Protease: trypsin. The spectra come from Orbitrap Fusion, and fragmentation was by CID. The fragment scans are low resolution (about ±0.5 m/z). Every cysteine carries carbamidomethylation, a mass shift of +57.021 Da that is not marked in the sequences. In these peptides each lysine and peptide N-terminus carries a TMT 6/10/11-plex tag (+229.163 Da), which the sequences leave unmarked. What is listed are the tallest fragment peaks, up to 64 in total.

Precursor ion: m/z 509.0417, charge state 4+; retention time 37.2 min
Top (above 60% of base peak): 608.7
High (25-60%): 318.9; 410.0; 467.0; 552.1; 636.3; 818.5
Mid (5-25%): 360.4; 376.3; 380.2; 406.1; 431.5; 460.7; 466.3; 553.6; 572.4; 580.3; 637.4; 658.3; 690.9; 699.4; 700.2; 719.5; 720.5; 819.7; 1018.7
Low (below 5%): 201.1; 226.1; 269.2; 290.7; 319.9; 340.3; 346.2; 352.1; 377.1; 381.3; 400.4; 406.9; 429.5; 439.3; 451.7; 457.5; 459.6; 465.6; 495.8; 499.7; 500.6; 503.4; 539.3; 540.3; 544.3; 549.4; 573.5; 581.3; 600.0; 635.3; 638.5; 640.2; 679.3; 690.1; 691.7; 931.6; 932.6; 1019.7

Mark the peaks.
376.3 (y1) | 539.3 (y2) | 636.3 (y3) | 318.9 (y3++) | 431.5 (y5++) | 552.1 (y8++) | 608.7 (y9++) | 658.3 (y10++) | 457.5 (b2) | 572.4 (b3) | 719.5 (b4) | 360.4 (b4++) | 818.5 (b5) | 410.0 (b5++) | 931.6 (b6) | 466.3 (b6++) | 1018.7 (b7) | 699.4 (b11++) | 439.3 (b2-H2O) | 544.3 (a3) | 377.1 (y1 M+1) | 573.5 (b3 M+1) | 637.4 (y3 M+1) | 720.5 (b4 M+1) | 819.7 (b5 M+1) | 932.6 (b6 M+1) | 1019.7 (b7 M+1)

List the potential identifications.
- INDFVLSPGPQPYK, 0.99

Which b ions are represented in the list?
b2, b3, b4, b5, b6, b7 and b11.